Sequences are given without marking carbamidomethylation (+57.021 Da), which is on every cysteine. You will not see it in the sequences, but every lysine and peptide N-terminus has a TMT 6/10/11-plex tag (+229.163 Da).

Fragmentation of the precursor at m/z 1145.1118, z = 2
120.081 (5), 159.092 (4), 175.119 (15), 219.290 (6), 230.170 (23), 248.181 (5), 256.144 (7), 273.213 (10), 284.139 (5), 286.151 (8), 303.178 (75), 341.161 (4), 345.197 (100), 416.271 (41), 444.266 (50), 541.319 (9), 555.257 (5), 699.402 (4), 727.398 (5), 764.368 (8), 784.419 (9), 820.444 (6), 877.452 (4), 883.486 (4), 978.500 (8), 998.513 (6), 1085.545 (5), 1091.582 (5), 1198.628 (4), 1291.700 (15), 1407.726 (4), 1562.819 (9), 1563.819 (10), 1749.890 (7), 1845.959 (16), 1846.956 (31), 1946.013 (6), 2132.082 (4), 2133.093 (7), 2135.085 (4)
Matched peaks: 345.20 (b1); 303.18 (y2); 444.27 (b2); 416.27 (a2); 1846.96 (y16+i); 230.17 (whole tag); 1845.96 (y16); 1291.70 (y11); 175.12 (y1); 1563.82 (y14+i); 541.32 (b3); 1562.82 (y14); 784.42 (b5); 978.50 (y8); 286.15 (y2-NH3); 764.37 (y6); 256.14 (internal PW-CO); 998.51 (b7); 555.26 (internal PWGVD); 727.40 (b4); 120.08 (immonium F); 1091.58 (y9); 1085.55 (b8); 284.14 (internal PW); 341.16 (internal PWG); 159.09 (immonium W); 877.45 (y7); 883.49 (b6); 699.40 (a4); 1198.63 (b9)
Proposed peptides:
* DVPWGVDSLITLAFQDQR - near certain
Mods: only the fixed ones; Elemental formula: C101[13C]4H162N25[15N]O31; Precursor mass error: +3.8 ppm; Explained intensity: 89%; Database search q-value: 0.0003; Measured neutral mass: 2288.209 Da

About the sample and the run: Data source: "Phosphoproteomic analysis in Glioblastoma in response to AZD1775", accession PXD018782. The sample was taken from Homo sapiens. Enzyme used for proteolysis: trypsin. Fragmentation mode: HCD.